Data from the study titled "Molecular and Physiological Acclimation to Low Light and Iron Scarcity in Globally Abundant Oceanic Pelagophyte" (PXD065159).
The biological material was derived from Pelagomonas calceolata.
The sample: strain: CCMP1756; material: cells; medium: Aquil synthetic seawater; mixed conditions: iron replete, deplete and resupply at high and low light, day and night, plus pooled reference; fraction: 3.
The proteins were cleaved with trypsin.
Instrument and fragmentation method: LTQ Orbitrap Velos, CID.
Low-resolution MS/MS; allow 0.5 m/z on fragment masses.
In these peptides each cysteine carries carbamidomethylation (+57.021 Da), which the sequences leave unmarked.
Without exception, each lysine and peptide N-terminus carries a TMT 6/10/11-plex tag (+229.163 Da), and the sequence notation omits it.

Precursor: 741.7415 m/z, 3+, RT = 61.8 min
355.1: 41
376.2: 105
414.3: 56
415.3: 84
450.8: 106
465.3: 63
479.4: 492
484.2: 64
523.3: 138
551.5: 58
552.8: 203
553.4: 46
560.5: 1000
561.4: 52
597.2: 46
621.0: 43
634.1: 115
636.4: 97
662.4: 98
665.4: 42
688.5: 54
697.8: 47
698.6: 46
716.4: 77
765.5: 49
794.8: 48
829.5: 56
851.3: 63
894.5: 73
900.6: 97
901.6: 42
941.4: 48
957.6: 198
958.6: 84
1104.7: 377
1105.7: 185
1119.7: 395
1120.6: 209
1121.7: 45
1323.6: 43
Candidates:
* AISSGALAGFPGAEELM[+15.9949]K: high
Elemental formula: C93[13C]8H165N21[15N]2O30S; Monoisotopic mass: 2222.2023 Da; Mass error: +0.2 ppm; Backbone bonds with an ion: 11 of 17; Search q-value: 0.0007; Protein match: ABC transporter domain-containing protein (PECAL_6P13960, A0A8J2X444); Protein's organism: Pelagomonas calceolata
Peak assignments:
y1: 376.2
y2: 523.3
y3: 636.4
y4: 765.5
y5: 894.5
y8: 1119.7
y8^2: 560.5
y9^2: 634.1
y10: 1323.6
y10^2: 662.4
y11^2: 697.8
b2: 414.3
b6: 716.4
b7: 829.5
b7^2: 415.3
b8: 900.6
b8^2: 450.8
b9: 957.6
b9^2: 479.4
b10: 1104.7
b10^2: 552.8
b13^2: 665.4
b12-H2O^2: 621.0
a6: 688.5
b8+i: 901.6
b9+i: 958.6
b10+i: 1105.7
y8+i: 1120.6